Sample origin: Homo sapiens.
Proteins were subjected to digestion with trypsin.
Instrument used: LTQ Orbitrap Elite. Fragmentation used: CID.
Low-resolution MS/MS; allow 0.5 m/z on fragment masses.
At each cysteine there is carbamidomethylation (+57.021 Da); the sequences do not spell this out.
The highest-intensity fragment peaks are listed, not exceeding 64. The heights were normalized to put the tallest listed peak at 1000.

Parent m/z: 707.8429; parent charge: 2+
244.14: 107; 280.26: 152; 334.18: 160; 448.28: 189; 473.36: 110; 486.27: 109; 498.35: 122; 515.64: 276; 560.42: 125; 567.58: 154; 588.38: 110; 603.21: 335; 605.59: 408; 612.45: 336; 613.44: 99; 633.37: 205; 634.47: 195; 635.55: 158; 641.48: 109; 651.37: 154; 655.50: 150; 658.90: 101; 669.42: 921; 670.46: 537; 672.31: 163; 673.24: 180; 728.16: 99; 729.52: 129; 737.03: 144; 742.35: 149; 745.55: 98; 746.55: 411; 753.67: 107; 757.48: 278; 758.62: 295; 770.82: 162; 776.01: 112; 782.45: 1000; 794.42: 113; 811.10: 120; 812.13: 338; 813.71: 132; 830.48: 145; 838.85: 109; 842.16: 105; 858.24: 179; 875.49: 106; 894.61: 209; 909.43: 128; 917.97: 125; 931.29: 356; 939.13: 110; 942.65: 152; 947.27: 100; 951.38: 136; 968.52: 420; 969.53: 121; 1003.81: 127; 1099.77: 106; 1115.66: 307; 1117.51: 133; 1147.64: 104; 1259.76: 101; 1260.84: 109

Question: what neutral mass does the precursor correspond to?
1413.671 Da, found by subtracting 1.00728 from the m/z and multiplying the difference by 2.

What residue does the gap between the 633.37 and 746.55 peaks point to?
A residue mass of 113.08, that of leucine or isoleucine (L/I), matches the observed gap of 113.18.

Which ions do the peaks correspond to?
498.35 -> y(4); 612.45 -> y(5); 613.44 -> y(5) M+1; 633.37 -> b(5); 651.37 -> y(6)-H2O or y(11)^2+; 669.42 -> y(6); 746.55 -> b(6); 782.45 -> y(7); 968.52 -> y(8); 969.53 -> y(8) M+1; 1115.66 -> y(9); 1259.76 -> b(11)

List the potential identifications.
  LGEFWLGNDNIH | 0.99